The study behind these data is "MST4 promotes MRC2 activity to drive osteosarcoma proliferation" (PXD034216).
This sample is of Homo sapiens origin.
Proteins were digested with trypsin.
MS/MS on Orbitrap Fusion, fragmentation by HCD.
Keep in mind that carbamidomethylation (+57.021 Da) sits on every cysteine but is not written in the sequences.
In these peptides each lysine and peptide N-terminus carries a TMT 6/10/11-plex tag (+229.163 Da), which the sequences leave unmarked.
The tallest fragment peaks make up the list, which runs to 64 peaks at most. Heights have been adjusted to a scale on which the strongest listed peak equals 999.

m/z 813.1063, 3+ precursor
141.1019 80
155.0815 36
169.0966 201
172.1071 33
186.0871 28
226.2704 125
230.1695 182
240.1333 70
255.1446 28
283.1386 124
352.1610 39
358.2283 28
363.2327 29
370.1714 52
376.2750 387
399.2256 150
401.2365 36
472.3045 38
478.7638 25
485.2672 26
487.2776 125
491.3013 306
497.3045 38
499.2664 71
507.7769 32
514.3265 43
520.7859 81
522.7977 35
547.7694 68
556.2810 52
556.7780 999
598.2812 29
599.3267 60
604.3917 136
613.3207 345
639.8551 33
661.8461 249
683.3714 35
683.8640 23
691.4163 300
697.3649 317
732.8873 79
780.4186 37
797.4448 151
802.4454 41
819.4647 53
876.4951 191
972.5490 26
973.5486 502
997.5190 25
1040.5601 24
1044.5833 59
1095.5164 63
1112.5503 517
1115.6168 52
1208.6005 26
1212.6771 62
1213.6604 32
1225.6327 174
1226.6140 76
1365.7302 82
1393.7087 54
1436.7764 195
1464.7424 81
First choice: QRPADAEDLPAAPGQSIDK, 99%
Mods: only the fixed ones; Calculated monoisotopic mass: 2436.3014 Da; Error: -1.8 ppm; Bonds covered: 14 of 18; Protein: eEF1A lysine and N-terminal methyltransferase (METTL13, Q8N6R0); Protein positions: 448-466; Taxon: Homo sapiens; Observed mass: 2436.297 Da
Annotated peaks:
internal PA-CO 141.1019
internal PG 155.0815
internal PA 169.0966
internal GQ 186.0871
cleaved tag 230.1695
internal PAA 240.1333
internal PGQ 283.1386
b1 358.2283
internal PGQS 370.1714
y1 376.2750
b5^2 399.2256
y5-H2O^2 401.2365
y7-NH3^2 478.7638
y7^2 487.2776
y2 491.3013
b2-NH3 497.3045
b7^2 499.2664
b2 514.3265
y8^2 522.7977
b8-H2O^2 547.7694
b8^2 556.7780
internal PGQSID 598.2812
y3 604.3917
b9^2 613.3207
b10^2 661.8461
y4 691.4163
b11^2 697.3649
b12^2 732.8873
b5-NH3 780.4186
b5 797.4448
y5-NH3 802.4454
y6 876.4951
y7 973.5486
b7 997.5190
y8 1044.5833
b8-NH3 1095.5164
b8 1112.5503
y9 1115.6168
b9-NH3 1208.6005
y10 1212.6771
b9 1225.6327
a11 1365.7302
b11 1393.7087